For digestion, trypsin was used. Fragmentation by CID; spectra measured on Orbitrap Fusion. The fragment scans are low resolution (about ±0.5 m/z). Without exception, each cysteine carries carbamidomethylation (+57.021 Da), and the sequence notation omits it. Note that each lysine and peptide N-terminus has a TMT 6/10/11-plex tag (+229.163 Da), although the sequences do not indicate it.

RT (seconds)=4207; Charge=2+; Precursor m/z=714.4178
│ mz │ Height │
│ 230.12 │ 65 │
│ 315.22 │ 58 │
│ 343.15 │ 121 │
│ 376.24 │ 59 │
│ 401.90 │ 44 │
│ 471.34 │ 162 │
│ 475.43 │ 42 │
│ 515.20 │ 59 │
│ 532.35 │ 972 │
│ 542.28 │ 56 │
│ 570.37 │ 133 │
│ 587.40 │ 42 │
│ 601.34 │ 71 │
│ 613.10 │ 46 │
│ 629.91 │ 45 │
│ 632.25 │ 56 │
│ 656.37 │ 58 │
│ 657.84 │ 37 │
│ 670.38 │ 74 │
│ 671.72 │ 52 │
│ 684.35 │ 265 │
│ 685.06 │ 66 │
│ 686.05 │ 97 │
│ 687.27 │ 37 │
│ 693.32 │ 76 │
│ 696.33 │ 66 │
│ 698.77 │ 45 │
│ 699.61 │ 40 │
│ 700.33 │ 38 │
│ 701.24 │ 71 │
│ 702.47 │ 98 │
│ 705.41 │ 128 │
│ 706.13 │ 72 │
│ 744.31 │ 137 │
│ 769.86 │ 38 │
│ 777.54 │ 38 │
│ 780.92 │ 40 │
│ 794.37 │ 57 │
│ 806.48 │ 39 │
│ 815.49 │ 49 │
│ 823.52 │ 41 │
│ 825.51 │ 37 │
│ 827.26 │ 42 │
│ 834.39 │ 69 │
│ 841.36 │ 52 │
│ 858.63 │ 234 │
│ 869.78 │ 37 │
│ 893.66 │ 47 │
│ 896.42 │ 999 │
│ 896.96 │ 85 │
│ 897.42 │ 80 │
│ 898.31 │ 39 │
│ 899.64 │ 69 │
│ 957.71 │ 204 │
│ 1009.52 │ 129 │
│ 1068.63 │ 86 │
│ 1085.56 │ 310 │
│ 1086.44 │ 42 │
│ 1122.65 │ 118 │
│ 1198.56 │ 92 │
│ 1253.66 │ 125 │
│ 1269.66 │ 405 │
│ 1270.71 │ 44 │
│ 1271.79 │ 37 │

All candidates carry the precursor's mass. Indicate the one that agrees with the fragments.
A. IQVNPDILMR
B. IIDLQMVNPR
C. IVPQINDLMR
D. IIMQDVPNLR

IQVNPDILMR, choice A. Matches among the b and y ions: 13 for A, 5 for B, 6 for C and 6 for D.

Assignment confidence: 0.99
Labelled peaks:
532.35 y4
744.31 y6
858.63 y7
957.71 y8
1085.56 y9
343.15 b1
471.34 b2
570.37 b3
684.35 b4
896.42 b6
1009.52 b7
1122.65 b8
1253.66 b9
515.20 y4-17
841.36 y7-17
1068.63 y9-17
315.22 a1
542.28 a3
656.37 a4
705.41 parent-18(2+)
1086.44 y9+i